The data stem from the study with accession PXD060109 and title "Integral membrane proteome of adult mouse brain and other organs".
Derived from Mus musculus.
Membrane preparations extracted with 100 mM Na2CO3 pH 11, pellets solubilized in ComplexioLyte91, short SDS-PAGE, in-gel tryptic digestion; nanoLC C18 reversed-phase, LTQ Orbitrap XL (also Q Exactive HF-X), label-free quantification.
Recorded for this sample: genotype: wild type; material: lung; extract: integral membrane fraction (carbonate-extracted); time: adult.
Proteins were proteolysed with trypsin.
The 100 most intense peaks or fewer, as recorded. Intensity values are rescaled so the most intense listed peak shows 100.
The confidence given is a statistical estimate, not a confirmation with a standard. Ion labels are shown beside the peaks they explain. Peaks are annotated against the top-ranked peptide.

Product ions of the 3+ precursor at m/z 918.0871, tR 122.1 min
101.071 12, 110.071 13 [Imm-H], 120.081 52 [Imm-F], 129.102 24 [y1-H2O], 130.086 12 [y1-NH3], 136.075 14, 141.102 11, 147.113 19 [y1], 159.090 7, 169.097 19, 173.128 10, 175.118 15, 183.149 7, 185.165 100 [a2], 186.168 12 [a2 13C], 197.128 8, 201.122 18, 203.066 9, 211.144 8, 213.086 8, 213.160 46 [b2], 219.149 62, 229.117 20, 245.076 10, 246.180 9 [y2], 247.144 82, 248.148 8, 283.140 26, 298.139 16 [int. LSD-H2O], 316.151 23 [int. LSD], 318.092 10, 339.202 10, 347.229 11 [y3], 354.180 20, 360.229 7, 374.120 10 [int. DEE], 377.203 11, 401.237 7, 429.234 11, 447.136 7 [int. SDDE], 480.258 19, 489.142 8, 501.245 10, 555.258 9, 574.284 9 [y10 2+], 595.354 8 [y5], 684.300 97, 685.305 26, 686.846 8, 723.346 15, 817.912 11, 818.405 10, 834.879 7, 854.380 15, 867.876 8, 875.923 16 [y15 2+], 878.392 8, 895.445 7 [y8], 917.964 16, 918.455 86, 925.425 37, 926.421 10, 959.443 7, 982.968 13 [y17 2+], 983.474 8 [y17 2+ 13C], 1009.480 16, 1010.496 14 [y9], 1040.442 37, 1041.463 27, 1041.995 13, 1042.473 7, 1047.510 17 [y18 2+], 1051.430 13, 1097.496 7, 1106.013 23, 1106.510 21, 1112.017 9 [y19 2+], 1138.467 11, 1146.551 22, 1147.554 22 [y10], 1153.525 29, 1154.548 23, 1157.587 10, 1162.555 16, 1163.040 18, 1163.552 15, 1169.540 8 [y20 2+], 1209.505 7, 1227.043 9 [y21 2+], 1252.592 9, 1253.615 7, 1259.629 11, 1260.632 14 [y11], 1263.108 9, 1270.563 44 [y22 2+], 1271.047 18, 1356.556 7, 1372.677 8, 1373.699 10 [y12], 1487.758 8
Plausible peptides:
- VLSDDEEDVDFDIIHN[+0.9840]ANDTFTVK | 90%
- VLSDDEEDVDFDIIHNAN[+0.9840]DTFTVK | 10%
Localization is not certain.
Share of listed intensity explained: 31% | Backbone bonds with an ion: 16 of 23 | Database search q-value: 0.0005 | Protein: Filamin-B (Flnb, Q80X90) | Protein positions: 787-810 | Protein's organism: Mus musculus | Neutral mass: 2751.239 Da | Order not fixed by the main ion series: V1-L2, D8-V9, D10-D12, A17-D19, T20-F21